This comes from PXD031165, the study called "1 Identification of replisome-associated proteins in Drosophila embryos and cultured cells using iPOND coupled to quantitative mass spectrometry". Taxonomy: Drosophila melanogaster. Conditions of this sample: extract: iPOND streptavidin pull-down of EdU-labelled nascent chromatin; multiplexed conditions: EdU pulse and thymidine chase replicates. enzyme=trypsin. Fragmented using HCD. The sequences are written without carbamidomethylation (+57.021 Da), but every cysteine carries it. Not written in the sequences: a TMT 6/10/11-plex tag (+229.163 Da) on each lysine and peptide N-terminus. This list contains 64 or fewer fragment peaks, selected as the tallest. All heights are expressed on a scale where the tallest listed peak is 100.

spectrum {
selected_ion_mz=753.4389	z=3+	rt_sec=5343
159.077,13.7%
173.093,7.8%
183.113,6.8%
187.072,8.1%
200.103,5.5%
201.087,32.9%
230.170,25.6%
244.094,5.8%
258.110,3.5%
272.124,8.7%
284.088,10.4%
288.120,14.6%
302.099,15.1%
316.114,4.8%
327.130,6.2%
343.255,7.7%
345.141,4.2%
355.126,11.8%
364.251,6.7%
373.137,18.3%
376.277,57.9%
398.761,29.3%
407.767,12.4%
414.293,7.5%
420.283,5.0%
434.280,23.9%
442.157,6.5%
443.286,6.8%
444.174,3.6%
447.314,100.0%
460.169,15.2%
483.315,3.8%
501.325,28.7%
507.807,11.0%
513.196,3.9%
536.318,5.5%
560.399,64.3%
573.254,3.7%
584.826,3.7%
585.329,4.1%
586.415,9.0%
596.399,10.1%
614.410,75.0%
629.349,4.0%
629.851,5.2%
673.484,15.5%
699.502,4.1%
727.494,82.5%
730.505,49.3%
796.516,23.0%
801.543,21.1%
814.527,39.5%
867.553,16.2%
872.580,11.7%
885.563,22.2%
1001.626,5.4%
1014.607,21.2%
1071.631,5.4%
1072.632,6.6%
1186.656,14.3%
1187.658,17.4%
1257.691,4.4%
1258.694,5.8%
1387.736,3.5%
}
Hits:
1. LASIISAEGDAEAAGLLAK	99%
Elemental formula: C94[13C]8H174N22[15N]2O32
Precursor error: +0.6 ppm
Backbone bonds with an ion: 18 of 18
Protein's organism: Drosophila melanogaster
Precursor neutral mass: 2257.295 Da
Residues whose order the peaks leave open: none
Annotated peaks: y1 at 376.277; y2 at 447.314; y3 at 560.399; y4 at 673.484; y5 at 730.505; y6 at 801.543; y7 at 872.580; y8 at 1001.626; b1 at 343.255; b2 at 414.293; b3 at 501.325; b4 at 614.410; b5 at 727.494; b6 at 814.527; b7 at 885.563; b8 at 1014.607; b9 at 1071.631; b10 at 1186.656; b11 at 1257.691; b3-H2O at 483.315; b4-H2O at 596.399; b6-H2O at 796.516; b7-H2O at 867.553; a4 at 586.415; a5 at 699.502; int AS at 159.077; int AE-CO at 173.093; int EG at 187.072; int AAG at 200.103; int AE at 201.087; int GDA at 244.094; int AEG at 258.110; int AEA at 272.124; int EGD-H2O at 284.088; int SAE at 288.120; int EGD at 302.099; int DAE at 316.114; int SAEG at 345.141; int AEGD at 373.137; tag ion at 230.170; b9 iso1 at 1072.632; b10 iso1 at 1187.658; b11 iso1 at 1258.694